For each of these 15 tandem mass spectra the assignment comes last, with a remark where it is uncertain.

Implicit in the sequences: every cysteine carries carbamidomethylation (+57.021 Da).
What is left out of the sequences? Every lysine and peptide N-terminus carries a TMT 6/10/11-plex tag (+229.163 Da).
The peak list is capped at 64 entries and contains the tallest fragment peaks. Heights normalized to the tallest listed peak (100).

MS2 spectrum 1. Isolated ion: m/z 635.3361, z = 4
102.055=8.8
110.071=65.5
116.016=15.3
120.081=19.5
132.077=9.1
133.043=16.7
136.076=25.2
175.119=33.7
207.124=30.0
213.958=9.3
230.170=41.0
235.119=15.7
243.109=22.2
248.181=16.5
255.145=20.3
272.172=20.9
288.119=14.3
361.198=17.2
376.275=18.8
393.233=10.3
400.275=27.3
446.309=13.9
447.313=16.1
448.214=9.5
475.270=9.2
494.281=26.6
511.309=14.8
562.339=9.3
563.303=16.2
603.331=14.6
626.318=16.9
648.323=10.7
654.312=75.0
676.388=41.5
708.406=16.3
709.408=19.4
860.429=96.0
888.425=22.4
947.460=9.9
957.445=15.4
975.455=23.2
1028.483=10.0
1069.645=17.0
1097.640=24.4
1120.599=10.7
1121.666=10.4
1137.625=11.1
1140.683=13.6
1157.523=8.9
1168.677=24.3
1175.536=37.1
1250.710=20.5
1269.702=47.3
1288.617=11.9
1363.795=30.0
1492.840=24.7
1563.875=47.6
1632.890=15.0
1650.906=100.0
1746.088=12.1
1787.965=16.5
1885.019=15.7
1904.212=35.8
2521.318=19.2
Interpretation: YTCPHSAEILAAYRPAVHPR
Match confidence: high, 99%
Calculated monoisotopic mass: 2537.3164 Da; Backbone bonds with an ion: 13 of 19; Source protein: Chloride intracellular channel protein 3 (CLIC3, O95833); Position in protein: 217-236
Peak labels:
102.055  E immonium
110.071  H immonium
133.043  C(cam) immonium
136.076  Y immonium
175.119  y1
207.124  internal PH-CO
230.170  tag ion
235.119  internal PH
255.145  y2-NH3
272.172  y2
288.119  internal SAE
393.233  b1
494.281  b2
626.318  a3
654.312  b3
676.388  y6
860.429  a5
888.425  b5
947.460  a6
957.445  b6-H2O
975.455  b6
1028.483  b7-H2O
1120.599  y10-NH3
1137.625  y10
1157.523  b8-H2O
1175.536  b8
1250.710  y11
1288.617  b9
1363.795  y12
1492.840  y13
1563.875  y14
1632.890  y15-H2O
1650.906  y15
1787.965  y16
1885.019  y17

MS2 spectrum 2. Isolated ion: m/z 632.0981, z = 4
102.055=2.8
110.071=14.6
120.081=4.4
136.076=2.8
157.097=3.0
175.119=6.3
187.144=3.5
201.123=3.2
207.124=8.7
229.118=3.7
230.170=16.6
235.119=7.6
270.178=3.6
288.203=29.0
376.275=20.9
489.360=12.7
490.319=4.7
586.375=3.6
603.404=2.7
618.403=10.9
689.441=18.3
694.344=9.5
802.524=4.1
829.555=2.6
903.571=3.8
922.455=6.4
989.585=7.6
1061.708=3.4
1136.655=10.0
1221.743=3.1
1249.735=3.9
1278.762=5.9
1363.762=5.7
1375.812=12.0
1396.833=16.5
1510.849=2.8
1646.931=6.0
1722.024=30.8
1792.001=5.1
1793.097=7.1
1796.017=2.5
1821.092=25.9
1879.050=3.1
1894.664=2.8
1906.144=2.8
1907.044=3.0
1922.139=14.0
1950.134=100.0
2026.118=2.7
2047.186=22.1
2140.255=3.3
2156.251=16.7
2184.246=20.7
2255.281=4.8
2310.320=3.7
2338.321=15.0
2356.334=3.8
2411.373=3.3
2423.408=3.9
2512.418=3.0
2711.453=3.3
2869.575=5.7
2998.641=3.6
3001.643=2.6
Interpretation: FMADIDLDPGCTLNKK
Match confidence: fairly high, 90%
Calculated monoisotopic mass: 2524.3638 Da; Backbone bonds with an ion: 7 of 15; Source protein: Threonine--tRNA ligase 1, cytoplasmic (TARS1, P26639); Position in protein: 646-661
Peak labels:
120.081  F immonium
230.170  tag ion
376.275  y1
694.344  b4
922.455  b6
1061.708  y5
1221.743  y6
1278.762  y7
1375.812  y8

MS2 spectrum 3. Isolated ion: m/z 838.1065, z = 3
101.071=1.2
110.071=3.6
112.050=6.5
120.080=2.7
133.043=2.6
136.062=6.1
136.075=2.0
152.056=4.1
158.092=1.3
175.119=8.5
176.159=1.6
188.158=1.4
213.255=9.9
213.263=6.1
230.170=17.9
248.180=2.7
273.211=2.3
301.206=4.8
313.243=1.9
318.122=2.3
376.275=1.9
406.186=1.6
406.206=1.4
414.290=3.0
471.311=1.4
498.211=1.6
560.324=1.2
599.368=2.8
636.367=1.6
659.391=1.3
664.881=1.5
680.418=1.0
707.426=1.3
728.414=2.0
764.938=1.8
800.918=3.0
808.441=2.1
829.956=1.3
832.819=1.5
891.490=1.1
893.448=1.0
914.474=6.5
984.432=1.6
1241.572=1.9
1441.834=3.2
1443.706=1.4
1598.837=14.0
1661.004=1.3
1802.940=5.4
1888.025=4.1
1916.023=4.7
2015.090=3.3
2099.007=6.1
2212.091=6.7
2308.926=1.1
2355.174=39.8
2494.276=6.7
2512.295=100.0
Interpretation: ALGQEADKGLSGCGIVYCR
Match confidence: high, 99%
Calculated monoisotopic mass: 2511.2980 Da; Backbone bonds with an ion: 14 of 18; Source protein: ATP-dependent DNA helicase Q5 (RECQL5, O94762); Position in protein: 249-267
Peak labels:
101.071  Q immonium
133.043  C(cam) immonium
136.075  Y immonium
158.092  y1-NH3
175.119  y1
230.170  tag ion
273.211  a1
301.206  b1
318.122  y2-NH3
414.290  b2
471.311  b3
498.211  y3
599.368  b4
636.367  b8²⁺
664.881  b9²⁺
728.414  b5
764.938  b11²⁺
914.474  b7
984.432  y8
1241.572  y11
1441.834  b10
1598.837  y12
1802.940  b14
1888.025  a15
1916.023  b15
2015.090  b16
2099.007  y17
2212.091  y18
2512.295  precursor

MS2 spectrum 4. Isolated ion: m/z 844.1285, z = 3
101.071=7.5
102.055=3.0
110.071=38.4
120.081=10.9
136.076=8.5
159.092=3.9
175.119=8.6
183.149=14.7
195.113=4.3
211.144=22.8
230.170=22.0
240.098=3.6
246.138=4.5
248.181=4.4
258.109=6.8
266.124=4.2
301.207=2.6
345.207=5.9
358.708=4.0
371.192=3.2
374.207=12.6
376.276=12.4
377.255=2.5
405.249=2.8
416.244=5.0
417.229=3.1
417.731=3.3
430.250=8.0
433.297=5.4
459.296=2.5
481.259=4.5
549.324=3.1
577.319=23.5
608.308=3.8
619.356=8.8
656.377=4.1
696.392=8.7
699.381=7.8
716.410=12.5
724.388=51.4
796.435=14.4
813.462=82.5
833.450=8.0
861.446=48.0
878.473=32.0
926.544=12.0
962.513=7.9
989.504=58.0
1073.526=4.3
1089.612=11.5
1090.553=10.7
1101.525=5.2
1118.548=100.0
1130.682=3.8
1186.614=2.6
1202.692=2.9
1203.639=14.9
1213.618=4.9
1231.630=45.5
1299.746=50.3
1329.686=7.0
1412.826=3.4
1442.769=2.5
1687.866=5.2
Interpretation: EAFFHQELPLYIPPPIFSR
Match confidence: high, 98%
Calculated monoisotopic mass: 2529.3623 Da; Backbone bonds with an ion: 14 of 18; Source protein: General transcription factor 3C polypeptide 5 (GTF3C5, Q9Y5Q8); Position in protein: 157-175
Peak labels:
101.071  Q immonium
102.055  E immonium
110.071  H immonium
120.081  F immonium
136.076  Y immonium
175.119  y1
183.149  internal LP-CO
195.113  internal PP
211.144  internal LP
230.170  tag ion
240.098  internal QE-H2O
258.109  internal QE
266.124  internal HQ
358.708  y6²⁺
371.192  internal QEL
374.207  internal PLY
405.249  internal IPPP
430.250  b2
549.324  a3
577.319  b3
619.356  y5
696.392  a4
699.381  y6-NH3
716.410  y6
724.388  b4
796.435  y7-NH3
813.462  y7
833.450  a5
861.446  b5
926.544  y8
989.504  b6
1089.612  y9
1090.553  a7
1101.525  b7-NH3
1118.548  b7
1202.692  y10
1203.639  a8
1213.618  b8-H2O
1231.630  b8
1299.746  y11
1412.826  y12

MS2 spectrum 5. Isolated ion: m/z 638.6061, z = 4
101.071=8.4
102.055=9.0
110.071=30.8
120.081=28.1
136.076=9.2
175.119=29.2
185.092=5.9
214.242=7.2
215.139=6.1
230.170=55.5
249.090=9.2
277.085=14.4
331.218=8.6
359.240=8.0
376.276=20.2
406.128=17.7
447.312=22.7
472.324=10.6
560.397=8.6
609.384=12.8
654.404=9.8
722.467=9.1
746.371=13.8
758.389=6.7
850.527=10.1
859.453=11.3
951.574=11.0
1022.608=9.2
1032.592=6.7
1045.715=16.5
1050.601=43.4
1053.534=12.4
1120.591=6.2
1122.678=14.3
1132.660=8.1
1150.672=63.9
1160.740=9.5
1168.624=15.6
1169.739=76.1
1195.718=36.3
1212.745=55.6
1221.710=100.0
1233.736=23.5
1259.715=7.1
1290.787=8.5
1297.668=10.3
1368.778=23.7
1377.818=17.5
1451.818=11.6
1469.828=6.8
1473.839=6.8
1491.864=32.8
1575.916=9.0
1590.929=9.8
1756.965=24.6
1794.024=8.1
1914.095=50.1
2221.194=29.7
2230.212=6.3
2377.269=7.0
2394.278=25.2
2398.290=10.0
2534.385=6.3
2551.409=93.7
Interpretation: TPSNELYKPLRAEGTNFR
Match confidence: low, 60%
Peak labels:
102.055  E immonium
120.081  F immonium
136.076  Y immonium
175.119  y1
230.170  tag ion
331.218  b1
758.389  b5
1794.024  y13
2221.194  y17
2230.212  b16
2551.409  precursor

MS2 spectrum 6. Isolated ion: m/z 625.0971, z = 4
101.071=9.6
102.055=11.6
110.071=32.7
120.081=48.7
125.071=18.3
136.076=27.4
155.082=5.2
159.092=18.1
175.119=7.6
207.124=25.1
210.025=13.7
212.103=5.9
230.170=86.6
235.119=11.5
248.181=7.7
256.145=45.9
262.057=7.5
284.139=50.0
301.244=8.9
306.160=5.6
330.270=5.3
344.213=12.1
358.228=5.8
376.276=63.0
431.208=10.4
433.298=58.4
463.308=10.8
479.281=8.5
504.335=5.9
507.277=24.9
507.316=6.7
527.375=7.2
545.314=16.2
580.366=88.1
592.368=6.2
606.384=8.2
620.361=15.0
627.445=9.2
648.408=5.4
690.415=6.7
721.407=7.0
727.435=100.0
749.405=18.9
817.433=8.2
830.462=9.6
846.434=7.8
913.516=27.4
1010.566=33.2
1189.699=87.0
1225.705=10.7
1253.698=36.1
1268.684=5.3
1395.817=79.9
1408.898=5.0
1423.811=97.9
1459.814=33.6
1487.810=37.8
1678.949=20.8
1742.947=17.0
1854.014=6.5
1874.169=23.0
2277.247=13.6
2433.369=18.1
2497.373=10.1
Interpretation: NYIEM[+15.9949]KPHPWFFGK
Match confidence: high, 99%
Calculated monoisotopic mass: 2496.3596 Da; Backbone bonds with an ion: 11 of 13; Source protein: Growth factor receptor-bound protein 2 (GRB2, P62993); Position in protein: 51-64
Peak labels:
102.055  E immonium
110.071  H immonium
120.081  F immonium
136.076  Y immonium
159.092  W immonium
207.124  internal PH-CO
230.170  tag ion
235.119  internal PH
256.145  internal PW-CO
284.139  internal PW
344.213  b1
376.276  y1
431.208  internal PWF
433.298  y2
479.281  a2
507.277  b2
580.366  y3
592.368  a3
620.361  b3
721.407  a4
727.435  y4
749.405  b4
913.516  y5
1010.566  y6
1189.699  b6-CH4SO
1225.705  a6
1253.698  b6
1423.811  b8-CH4SO
1459.814  a8
1487.810  b8
1854.014  b11-CH4SO
2497.373  precursor

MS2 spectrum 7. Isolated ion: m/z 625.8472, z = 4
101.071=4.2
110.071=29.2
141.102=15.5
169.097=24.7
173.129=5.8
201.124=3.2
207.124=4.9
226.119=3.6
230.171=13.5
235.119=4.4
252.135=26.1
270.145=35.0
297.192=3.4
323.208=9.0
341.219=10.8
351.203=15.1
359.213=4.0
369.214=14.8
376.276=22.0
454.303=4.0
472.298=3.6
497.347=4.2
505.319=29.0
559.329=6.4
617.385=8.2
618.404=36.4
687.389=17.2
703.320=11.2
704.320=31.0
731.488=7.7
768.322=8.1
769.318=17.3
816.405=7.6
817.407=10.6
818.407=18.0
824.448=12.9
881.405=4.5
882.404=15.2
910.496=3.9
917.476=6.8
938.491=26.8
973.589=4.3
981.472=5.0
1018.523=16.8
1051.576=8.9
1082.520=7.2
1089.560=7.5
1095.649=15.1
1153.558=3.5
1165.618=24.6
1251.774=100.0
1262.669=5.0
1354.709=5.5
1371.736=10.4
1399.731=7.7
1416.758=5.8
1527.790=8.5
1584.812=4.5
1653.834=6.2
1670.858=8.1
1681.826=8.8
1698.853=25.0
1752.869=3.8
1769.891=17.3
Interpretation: EISQHNINPHQGNAILEK
Match confidence: high, 99%
Calculated monoisotopic mass: 2499.3600 Da; Backbone bonds with an ion: 17 of 17; Source protein: Sodium/hydrogen exchanger 9 (SLC9A9, Q8IVB4); Position in protein: 109-126
Peak labels:
101.071  Q immonium
110.071  H immonium
230.171  tag ion
359.213  b1
376.276  y1
472.298  b2
505.319  y2
559.329  b3
618.404  y3
687.389  b4
731.488  y4
824.448  b5
910.496  a6
938.491  b6
973.589  y7
1051.576  b7
1165.618  b8
1262.669  b9
1371.736  a10
1399.731  b10
1527.790  b11
1584.812  b12
1670.858  a13
1681.826  b13-NH3
1698.853  b13
1752.869  b14-NH3
1769.891  b14

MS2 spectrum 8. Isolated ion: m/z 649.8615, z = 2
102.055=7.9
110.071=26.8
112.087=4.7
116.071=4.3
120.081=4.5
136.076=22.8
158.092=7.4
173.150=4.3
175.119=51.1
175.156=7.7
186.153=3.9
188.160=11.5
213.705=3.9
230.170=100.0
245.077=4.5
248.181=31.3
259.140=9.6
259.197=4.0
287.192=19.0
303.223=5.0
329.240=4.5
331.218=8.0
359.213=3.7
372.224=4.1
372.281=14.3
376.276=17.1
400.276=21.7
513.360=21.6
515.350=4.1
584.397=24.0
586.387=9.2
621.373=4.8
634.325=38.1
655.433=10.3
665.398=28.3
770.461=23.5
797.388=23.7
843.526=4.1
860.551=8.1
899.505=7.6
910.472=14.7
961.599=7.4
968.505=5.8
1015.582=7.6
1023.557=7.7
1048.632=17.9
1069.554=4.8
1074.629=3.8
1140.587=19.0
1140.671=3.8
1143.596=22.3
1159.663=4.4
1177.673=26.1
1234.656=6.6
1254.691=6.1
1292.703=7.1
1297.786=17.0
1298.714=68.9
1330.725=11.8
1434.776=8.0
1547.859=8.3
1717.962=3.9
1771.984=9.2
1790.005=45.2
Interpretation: TSTDYLLTR
Match confidence: high, 99%
Calculated monoisotopic mass: 1297.7081 Da; Backbone bonds with an ion: 6 of 8; Source protein: Protein mab-21-like 4 (MAB21L4, Q08AI8); Position in protein: 248-256
Peak labels:
112.087  R-NH3 immonium
136.076  Y immonium
158.092  y1-NH3
175.119  y1
230.170  tag ion
259.140  y2-NH3
303.223  a1
331.218  b1
372.224  y3-NH3
634.325  b4
665.398  y5
797.388  b5
910.472  b6
968.505  y8
1023.557  b7
1298.714  precursor

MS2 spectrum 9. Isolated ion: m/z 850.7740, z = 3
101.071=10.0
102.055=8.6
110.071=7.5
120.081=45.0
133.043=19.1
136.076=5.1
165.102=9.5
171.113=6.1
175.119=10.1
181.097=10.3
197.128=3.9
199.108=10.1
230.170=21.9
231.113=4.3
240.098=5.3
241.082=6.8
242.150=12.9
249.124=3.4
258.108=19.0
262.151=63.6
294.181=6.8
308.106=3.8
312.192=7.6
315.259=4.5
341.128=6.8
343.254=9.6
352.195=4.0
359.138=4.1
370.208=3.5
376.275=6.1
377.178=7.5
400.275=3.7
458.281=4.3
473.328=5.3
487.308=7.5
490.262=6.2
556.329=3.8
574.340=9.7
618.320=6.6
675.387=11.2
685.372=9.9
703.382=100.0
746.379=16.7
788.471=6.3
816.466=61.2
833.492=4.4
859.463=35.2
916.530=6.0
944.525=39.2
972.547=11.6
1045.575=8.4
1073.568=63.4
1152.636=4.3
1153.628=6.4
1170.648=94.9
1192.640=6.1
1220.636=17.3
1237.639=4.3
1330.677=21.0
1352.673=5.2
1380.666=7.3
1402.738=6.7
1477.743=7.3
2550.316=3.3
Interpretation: IGSSELQEFCPTILQQLDSR
Match confidence: high, 99%
Calculated monoisotopic mass: 2549.2998 Da; Backbone bonds with an ion: 18 of 19; Source protein: Metal cation symporter ZIP14 (SLC39A14, Q15043); Position in protein: 109-128
Peak labels:
101.071  Q immonium
102.055  E immonium
120.081  F immonium
133.043  C(cam) immonium
171.113  internal PT-CO
175.119  y1
181.097  internal PT-H2O
199.108  internal PT
230.170  tag ion
240.098  internal QE-H2O
242.150  internal LQ
258.108  internal QE
262.151  y2
294.181  internal PTI-H2O
308.106  internal FC
312.192  internal PTI
315.259  a1
341.128  internal CPT-H2O
343.254  b1
359.138  internal CPT
370.208  internal LQQ
377.178  y3
400.275  b2
487.308  b3
490.262  y4
556.329  b4-H2O
574.340  b4
618.320  y5
675.387  a5
685.372  b5-H2O
703.382  b5
746.379  y6
788.471  a6
816.466  b6
859.463  y7
916.530  a7
944.525  b7
972.547  y8
1045.575  a8
1073.568  b8
1152.636  y10-H2O
1153.628  y10-NH3
1170.648  y10
1192.640  a9
1220.636  b9
1330.677  y11
1352.673  a10
1380.666  b10
2550.316  precursor

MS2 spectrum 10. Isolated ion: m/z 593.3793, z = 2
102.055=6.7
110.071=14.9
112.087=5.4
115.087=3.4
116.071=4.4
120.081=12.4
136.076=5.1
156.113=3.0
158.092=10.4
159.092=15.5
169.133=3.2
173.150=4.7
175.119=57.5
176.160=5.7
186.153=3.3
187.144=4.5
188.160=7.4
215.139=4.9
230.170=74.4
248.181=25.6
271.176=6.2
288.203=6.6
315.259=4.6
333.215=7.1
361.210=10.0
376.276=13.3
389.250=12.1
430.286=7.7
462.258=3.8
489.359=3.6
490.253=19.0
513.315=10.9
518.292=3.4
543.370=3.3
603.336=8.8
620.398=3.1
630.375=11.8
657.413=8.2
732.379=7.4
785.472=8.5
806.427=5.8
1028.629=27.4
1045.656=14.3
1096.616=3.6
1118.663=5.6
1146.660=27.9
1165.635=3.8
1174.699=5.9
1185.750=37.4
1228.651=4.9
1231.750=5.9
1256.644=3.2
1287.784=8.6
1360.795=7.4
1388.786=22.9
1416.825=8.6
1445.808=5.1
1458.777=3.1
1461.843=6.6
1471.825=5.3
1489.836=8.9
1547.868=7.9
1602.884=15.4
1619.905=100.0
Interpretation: TVLNQILR
Match confidence: fairly high, 90%
Calculated monoisotopic mass: 1184.7444 Da; Backbone bonds with an ion: 6 of 7; Source protein: E3 ubiquitin-protein ligase HUWE1 (HUWE1, Q7Z6Z7); Position in protein: 3964-3971
Peak labels:
112.087  R-NH3 immonium
158.092  y1-NH3
175.119  y1
230.170  tag ion
271.176  y2-NH3
288.203  y2
430.286  b2
543.370  b3
657.413  b4
785.472  b5
1185.750  precursor

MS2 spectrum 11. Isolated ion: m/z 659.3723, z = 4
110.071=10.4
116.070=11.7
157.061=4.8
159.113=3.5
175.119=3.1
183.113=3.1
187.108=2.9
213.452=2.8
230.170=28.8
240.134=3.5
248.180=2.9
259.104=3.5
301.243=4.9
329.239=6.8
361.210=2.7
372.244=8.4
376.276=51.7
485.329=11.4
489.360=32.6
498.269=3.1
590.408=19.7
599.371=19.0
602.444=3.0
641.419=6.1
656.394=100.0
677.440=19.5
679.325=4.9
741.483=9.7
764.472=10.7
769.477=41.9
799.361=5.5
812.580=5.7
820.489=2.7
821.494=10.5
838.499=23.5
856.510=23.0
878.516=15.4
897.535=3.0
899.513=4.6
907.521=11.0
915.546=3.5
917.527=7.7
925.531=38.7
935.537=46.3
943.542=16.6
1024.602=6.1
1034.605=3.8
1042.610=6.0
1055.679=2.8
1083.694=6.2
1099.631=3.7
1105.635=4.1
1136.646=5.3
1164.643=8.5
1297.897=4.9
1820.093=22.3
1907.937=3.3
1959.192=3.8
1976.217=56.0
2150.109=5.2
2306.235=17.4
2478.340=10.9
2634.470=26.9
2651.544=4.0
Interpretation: VPQATKAEMDAAIASCKR
Match confidence: fairly high, 90%
Calculated monoisotopic mass: 2633.4602 Da; Backbone bonds with an ion: 5 of 17; Source protein: Methylmalonate-semialdehyde/malonate-semialdehyde dehydrogenase [acylating], mitochondrial (ALDH6A1, Q02252); Position in protein: 71-88
Peak labels:
175.119  y1
230.170  tag ion
301.243  a1
329.239  b1
1034.605  y7
1083.694  b6
1105.635  y8
2306.235  y17
2634.470  precursor

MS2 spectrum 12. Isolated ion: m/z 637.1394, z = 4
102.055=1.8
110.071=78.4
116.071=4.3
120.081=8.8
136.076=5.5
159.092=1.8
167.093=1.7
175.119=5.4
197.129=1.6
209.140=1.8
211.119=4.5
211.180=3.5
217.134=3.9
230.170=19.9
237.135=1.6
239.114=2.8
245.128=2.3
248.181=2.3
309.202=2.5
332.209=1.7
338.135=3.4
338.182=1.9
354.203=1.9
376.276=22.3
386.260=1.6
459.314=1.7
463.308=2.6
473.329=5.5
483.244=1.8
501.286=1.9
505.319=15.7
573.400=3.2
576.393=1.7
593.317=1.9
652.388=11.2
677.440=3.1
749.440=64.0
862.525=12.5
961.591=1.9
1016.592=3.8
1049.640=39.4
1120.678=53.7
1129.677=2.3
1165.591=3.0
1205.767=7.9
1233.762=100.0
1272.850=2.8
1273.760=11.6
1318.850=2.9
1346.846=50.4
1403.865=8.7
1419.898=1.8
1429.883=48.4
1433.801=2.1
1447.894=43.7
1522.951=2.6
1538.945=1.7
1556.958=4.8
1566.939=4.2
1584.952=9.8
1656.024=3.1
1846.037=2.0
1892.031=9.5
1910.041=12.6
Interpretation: KFSLDALITHVLPFEK
Match confidence: high, 99%
Calculated monoisotopic mass: 2544.5288 Da; Backbone bonds with an ion: 11 of 15
Peak labels:
102.055  E immonium
110.071  H immonium
120.081  F immonium
209.140  internal HV-CO
211.119  internal TH-CO
217.134  internal PF-CO
230.170  tag ion
237.135  internal HV
239.114  internal TH
245.128  internal PF
338.182  internal THV
376.276  y1
505.319  y2
652.388  y3
749.440  y4
862.525  y5
961.591  y6
1049.640  b5
1120.678  b6
1205.767  a7
1233.762  b7
1318.850  a8
1346.846  b8
1419.898  a9
1429.883  b9-H2O
1447.894  b9
1556.958  a10
1566.939  b10-H2O
1584.952  b10

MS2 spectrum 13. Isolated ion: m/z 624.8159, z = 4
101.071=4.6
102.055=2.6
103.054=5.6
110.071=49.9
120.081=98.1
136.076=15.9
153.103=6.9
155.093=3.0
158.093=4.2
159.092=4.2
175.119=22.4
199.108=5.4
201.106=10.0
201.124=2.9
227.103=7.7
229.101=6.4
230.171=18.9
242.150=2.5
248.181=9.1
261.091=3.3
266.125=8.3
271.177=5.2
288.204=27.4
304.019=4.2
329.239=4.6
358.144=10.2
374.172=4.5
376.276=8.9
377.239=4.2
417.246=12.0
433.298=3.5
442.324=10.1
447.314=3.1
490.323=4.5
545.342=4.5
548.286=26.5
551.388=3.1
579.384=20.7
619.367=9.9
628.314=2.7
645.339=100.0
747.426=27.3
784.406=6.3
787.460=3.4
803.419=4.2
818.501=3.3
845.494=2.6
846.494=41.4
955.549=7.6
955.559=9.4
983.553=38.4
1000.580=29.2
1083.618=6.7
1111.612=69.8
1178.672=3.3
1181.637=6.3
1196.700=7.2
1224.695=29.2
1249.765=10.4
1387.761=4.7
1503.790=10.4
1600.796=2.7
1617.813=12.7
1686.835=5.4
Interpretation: FLEQVHQLYDDSFPMEIR
Match confidence: high, 99%
Calculated monoisotopic mass: 2495.2358 Da; Backbone bonds with an ion: 15 of 17; Source protein: Signal transducer and activator of transcription 1-alpha/beta (STAT1, P42224); Position in protein: 14-31
Peak labels:
101.071  Q immonium
102.055  E immonium
110.071  H immonium
120.081  F immonium
136.076  Y immonium
158.093  y1-NH3
175.119  y1
201.106  internal PM-CO
229.101  internal PM
230.171  tag ion
242.150  internal QL
261.091  internal ME
266.125  internal HQ
271.177  y2-NH3
288.204  y2
358.144  internal PME
374.172  internal MEI
377.239  b1
417.246  y3
490.323  b2
548.286  y4
619.367  b3
628.314  y5-NH3
645.339  y5
747.426  b4
818.501  a5
846.494  b5
955.559  a6
983.553  b6
1083.618  a7
1111.612  b7
1196.700  a8
1224.695  b8
1387.761  b9
1600.796  b11-NH3
1617.813  b11
1686.835  b12-H2O

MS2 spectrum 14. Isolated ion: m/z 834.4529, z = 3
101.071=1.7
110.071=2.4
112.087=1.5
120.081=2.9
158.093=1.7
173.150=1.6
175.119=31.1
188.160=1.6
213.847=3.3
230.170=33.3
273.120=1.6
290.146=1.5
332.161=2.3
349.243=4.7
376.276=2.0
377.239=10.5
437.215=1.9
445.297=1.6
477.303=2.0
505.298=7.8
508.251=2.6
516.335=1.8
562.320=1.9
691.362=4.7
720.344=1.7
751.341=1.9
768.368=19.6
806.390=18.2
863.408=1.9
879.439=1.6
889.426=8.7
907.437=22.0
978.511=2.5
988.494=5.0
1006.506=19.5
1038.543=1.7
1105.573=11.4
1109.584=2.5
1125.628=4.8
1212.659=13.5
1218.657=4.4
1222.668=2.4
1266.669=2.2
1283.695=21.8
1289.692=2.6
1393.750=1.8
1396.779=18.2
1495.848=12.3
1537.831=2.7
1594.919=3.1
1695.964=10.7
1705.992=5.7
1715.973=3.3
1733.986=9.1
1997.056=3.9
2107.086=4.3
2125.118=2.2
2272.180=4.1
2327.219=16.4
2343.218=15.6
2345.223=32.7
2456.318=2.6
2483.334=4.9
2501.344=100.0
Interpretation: FQGEDTVVIASKPYAFDR
Match confidence: high, 99%
Calculated monoisotopic mass: 2500.3368 Da; Backbone bonds with an ion: 16 of 17; Source protein: Kinesin-1 heavy chain (KIF5B, P33176); Position in protein: 33-50
Peak labels:
101.071  Q immonium
112.087  R-NH3 immonium
120.081  F immonium
158.093  y1-NH3
175.119  y1
230.170  tag ion
273.120  y2-NH3
290.146  y2
332.161  internal PYA
349.243  a1
377.239  b1
437.215  y3
445.297  internal SK
477.303  a2
505.298  b2
508.251  y4
516.335  internal ASK
562.320  b3
691.362  b4
751.341  y6-NH3
768.368  y6
806.390  b5
879.439  a6
889.426  b6-H2O
907.437  b6
978.511  a7
988.494  b7-H2O
1006.506  b7
1105.573  b8
1125.628  y7
1212.659  y8
1218.657  b9
1266.669  y9-NH3
1283.695  y9
1289.692  b10
1396.779  y10
1495.848  y11
1594.919  y12
1695.964  y13
1705.992  a12
1715.973  b12-H2O
1733.986  b12
1997.056  y16
2107.086  y17-H2O
2125.118  y17
2327.219  b17
2501.344  precursor

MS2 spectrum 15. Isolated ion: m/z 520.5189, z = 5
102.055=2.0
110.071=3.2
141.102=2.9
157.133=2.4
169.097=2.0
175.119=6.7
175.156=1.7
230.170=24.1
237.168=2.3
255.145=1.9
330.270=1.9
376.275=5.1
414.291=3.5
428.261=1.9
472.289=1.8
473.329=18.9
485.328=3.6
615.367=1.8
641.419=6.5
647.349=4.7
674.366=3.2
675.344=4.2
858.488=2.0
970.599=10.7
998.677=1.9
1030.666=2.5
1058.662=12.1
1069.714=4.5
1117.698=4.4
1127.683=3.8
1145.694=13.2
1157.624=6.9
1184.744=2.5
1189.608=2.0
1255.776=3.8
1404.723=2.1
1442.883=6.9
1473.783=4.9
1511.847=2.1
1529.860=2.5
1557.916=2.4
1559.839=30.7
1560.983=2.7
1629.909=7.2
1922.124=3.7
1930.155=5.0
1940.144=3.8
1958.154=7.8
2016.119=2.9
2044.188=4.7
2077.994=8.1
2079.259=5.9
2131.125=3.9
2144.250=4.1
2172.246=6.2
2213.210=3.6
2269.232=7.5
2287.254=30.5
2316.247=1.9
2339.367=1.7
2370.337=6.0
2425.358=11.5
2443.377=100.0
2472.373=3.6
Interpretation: ALASEKSPTADAKPAPK
Match confidence: high, 99%
Calculated monoisotopic mass: 2597.5564 Da; Backbone bonds with an ion: 11 of 16; Source protein: Ladinin-1 (LAD1, O00515); Position in protein: 266-282
Peak labels:
102.055  E immonium
230.170  tag ion
237.168  y2²⁺
376.275  y1
414.291  b2
473.329  y2
485.328  b3
615.367  internal ADAK
641.419  y4
998.677  y5
1030.666  a6
1058.662  b6
1069.714  y6
1117.698  a7
1127.683  b7-H2O
1145.694  b7
1184.744  y7
1255.776  y8
1511.847  b11-H2O
1529.860  b11
1930.155  a13
1940.144  b13-H2O
1958.154  b13

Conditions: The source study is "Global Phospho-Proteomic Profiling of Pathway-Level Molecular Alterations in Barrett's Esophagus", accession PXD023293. The sample comes from Homo sapiens. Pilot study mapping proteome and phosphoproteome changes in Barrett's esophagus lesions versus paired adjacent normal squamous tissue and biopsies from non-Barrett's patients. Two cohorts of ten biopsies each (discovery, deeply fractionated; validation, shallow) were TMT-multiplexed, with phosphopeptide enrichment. Protease for the digest: trypsin. Measured on Q Exactive HF-X. Peaks come from MaxQuant's processed lists, in which most multiply charged fragments are given as 1+.